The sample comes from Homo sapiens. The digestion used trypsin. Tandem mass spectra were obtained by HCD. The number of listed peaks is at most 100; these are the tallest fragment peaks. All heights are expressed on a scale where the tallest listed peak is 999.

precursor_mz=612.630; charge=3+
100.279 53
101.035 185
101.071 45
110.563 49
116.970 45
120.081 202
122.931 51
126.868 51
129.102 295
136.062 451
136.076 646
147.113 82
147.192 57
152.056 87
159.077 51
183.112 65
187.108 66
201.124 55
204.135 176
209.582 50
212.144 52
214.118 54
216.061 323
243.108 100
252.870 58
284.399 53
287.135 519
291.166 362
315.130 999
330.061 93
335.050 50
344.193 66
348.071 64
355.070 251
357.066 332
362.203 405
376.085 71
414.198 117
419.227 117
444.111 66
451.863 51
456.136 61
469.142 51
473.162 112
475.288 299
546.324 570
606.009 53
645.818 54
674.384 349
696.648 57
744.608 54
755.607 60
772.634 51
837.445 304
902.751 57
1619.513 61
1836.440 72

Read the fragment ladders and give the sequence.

The precursor has m/z 612.630 and charge 3+, which gives a neutral mass of 1834.868 Da.

y series, reading in from the C-terminus, initial value water plus a proton (19.018):
y1 147.113: +128.095 = K
y2 204.135: +57.022 = G
y3 291.166: +87.031 = S
y4 362.203: +71.037 = A
y5 475.288: +113.085 = L/I
y6 546.324: +71.036 = A
y7 674.384: +128.060 = Q
y8 837.445: +163.061 = Y
What is left from the last y ion to MH+: 998.43 = an unresolved gap

b ladder, read from the N-terminal end, beginning with a proton (1.007):
b1 101.035: +100.028 = G with the terminal +43.01
b2 216.061: +115.026 = D
b3 315.130: +99.069 = V
b4 414.198: +99.068 = V

The complement of y 837.445 lies 585.24 from b 414.198: an unresolved gap

Combined: [+43.0058]-GDVV(585.24 Da)YQALASGK. These steps give only the mass of each gap. Each L may be isoleucine.

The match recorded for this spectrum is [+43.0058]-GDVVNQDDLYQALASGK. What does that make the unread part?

585.24 Da is NQDDL, whose residues add up to 585.239.
The whole peptide comes to 1834.870 Da, against 1834.868 measured.

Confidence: 99%
Fragment ions:
101.035 → b1
101.071 → immonium Q
129.102 → y1-H2O
136.076 → immonium Y
147.113 → y1
159.077 → int. AS
187.108 → y2-NH3
204.135 → y2
214.118 → int. VN
216.061 → b2
243.108 → int. NQ
287.135 → a3
291.166 → y3
315.130 → b3
344.193 → y4-H2O
362.203 → y4
414.198 → b4
419.227 → y8^2
473.162 → int. NQDD
475.288 → y5
546.324 → y6
645.818 → y12-H2O^2
674.384 → y7
837.445 → y8